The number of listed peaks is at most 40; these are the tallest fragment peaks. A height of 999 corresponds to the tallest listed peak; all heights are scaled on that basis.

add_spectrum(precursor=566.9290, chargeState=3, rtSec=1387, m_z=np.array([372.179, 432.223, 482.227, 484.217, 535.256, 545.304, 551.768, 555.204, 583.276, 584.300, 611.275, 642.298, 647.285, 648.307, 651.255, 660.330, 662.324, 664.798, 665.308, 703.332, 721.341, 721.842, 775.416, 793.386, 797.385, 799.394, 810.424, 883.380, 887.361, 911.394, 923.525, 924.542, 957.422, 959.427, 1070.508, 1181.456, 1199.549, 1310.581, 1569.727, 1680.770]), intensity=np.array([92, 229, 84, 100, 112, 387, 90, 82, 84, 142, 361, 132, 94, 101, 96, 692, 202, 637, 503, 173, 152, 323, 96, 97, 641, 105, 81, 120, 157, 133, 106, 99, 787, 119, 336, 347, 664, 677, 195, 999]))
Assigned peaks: internal-ELE 372.179, y3 432.223, b4-H2O 482.227, y4 545.304, y5 660.330, y10²⁺ 664.798, y11²⁺ 721.341, y6 797.385, y7 957.422, y8 1070.508, y9 1199.549, y10-H2O 1310.581
Peptide: QELEEIC(+57.02)HDLE(+57.02)AR
Reliability: medium
Could also be: none found
Observed mass: 1697.765 Da

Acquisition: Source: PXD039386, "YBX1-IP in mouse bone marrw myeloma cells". Sample from Mus musculus. Recorded for this sample: material: bone marrow myeloma cells; treatment: immunoprecipitation with anti-YBX1 antibody; extract: YBX1 immunoprecipitate, in-gel trypsin digest. The protease used was trypsin. MS2 spectra: CID, acquired on Q Exactive HF.